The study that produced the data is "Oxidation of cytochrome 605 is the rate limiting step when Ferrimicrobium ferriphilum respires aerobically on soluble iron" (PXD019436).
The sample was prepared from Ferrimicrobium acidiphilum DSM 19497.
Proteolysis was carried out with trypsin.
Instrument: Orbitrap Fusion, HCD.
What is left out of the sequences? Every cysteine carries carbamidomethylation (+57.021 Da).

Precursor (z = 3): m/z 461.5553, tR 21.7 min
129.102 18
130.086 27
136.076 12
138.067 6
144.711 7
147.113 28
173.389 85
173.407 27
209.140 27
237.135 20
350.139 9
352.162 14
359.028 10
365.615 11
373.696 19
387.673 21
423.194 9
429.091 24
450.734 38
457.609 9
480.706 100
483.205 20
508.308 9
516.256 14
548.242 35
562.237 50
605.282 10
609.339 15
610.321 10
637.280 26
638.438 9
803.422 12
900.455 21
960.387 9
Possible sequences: {"HVDMPGHADYIK": "99%"}
Precursor error: -0.6 ppm
From protein: Elongation factor Tu (tuf, A0A0D8FWX0)
Residues: 80-91
Peptide ends: one end was not made by the enzyme
Residues whose order the peaks leave open: H1-V2, P5-G6
Interpreted peaks: 147.113 [y1]; 373.696 [y6(2+)]; 900.455 [y8]; 450.734 [y8(2+)]; 516.256 [y9(2+)]; 237.135 [b2]; 352.162 [b3]; 483.205 [b4]; 637.280 [b6]; 387.673 [b7(2+)]; 423.194 [b8(2+)]; 480.706 [b9(2+)]; 562.237 [b10(2+)]; 129.102 [y1-H2O]; 130.086 [y1-NH3]; 209.140 [a2]; 350.139 [internal ADY]; 136.076 [immonium Y]